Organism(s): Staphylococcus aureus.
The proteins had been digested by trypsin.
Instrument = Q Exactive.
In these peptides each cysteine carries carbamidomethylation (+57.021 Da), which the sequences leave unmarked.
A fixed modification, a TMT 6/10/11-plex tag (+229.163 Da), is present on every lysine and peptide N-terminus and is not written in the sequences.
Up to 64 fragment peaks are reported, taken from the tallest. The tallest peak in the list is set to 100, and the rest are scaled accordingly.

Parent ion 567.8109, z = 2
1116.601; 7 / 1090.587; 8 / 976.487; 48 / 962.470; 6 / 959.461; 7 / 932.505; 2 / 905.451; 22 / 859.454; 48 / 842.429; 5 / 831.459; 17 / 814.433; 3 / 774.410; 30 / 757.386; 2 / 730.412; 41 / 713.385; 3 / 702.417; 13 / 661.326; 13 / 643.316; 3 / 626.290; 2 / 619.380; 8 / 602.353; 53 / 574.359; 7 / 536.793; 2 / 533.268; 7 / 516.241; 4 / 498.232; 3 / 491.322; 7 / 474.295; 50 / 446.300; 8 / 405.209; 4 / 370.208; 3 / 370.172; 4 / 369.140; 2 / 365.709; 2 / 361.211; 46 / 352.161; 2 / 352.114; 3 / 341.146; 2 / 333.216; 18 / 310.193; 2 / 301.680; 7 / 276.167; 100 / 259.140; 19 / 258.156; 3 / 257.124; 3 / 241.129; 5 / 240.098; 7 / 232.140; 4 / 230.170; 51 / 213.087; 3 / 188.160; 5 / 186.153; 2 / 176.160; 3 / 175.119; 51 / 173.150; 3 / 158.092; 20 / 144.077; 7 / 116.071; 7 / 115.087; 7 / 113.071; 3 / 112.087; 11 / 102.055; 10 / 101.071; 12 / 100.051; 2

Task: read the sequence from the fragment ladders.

For the precursor at m/z 567.8109 in charge state 2+, the neutral mass is 1133.607 Da.

y-ion ladder, read starting at the C-terminus, from H2O plus a proton (19.018):
y1 175.119: +156.101 = R
y2 276.167: +101.048 = T
y3 405.209: +129.042 = E
y4 533.268: +128.059 = Q
y5 661.326: +128.058 = Q
y6 774.410: +113.084 = L/I
Mass difference, last y ion to MH+: 360.20 = M with the terminal +229.16

b series (read from the N-terminus; start 1.007, a proton):
b1 361.211: +360.204 = M with the terminal +229.16
b2 474.295: +113.084 = L/I
b3 602.353: +128.058 = Q
b4 730.412: +128.059 = Q
b5 859.454: +129.042 = E
Going from the last b ion to the whole peptide (MH+ minus water): 257.15 = maybe R + T; order not shown

We match the spectrum to MIQQETR, calculated mass 1133.607 Da. Caveat: nothing in these steps tells L from I.

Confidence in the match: firm
Ions assigned:
- 276.167: y2
- 602.353: b3
- 230.170: tag ion
- 175.119: y1
- 474.295: b2
- 859.454: b5
- 361.211: b1
- 730.412: b4
- 774.410: y6
- 158.092: y1-NH3
- 259.140: y2-NH3
- 333.216: a1
- 831.459: a5
- 702.417: a4
- 661.326: y5
- 101.071: imm(Q)
- 112.087: imm(R-NH3)
- 102.055: imm(E)
- 446.300: a2
- 574.359: a3
- 533.268: y4
- 842.429: b5-NH3
- 516.241: y4-NH3
- 405.209: y3
- 257.124: int(QQ)
- 258.156: y2-H2O
- 713.385: b4-NH3
- 643.316: y5-H2O
- 370.208: int(IQQ)
- 757.386: y6-NH3